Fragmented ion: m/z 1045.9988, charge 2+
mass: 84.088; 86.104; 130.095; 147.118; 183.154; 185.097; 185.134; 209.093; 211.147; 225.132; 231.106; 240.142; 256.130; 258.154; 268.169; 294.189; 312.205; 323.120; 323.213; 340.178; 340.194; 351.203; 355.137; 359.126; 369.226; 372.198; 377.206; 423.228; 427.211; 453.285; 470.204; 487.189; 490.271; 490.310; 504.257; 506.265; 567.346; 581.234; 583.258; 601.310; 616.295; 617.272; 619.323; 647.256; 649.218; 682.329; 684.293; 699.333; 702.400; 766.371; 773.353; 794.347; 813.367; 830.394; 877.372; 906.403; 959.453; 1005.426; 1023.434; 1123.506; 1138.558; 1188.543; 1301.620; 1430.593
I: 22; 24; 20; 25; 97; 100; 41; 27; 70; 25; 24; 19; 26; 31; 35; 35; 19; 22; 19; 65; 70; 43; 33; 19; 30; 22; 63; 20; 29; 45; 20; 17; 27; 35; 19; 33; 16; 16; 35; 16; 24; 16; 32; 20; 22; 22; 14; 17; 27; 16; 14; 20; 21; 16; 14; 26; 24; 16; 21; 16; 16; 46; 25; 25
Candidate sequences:
#1 IATTPIELNDEQM(ox)ELTEK - 90%
Modifications: oxidation on M13 | Precursor error: -12.4 ppm | Explained intensity: 24% | Observed mass: 2089.983 Da | Residues whose order the peaks leave open: I1-A2, T3-D10, E11-Q12, T16-E17
Peak annotations: 147.118 = y1 | 377.206 = y3 | 490.271 = y4 | 619.323 = y5 | 766.371 = y6 | 1023.434 = y8 | 185.134 = b2 | 258.154 = y2-H2O | 601.310 = y5-H2O | 877.372 = y7-NH3 | 1005.426 = y8-H2O | 1188.543 = y10-CH4SO | 1301.620 = y11-CH4SO | 268.169 = b3-H2O | 369.226 = b4-H2O

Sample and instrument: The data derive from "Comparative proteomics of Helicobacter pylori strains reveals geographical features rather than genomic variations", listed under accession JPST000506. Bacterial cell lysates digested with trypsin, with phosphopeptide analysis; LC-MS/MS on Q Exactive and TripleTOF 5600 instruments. Sample details: organism: Helicobacter pylori. Digestion protease: trypsin.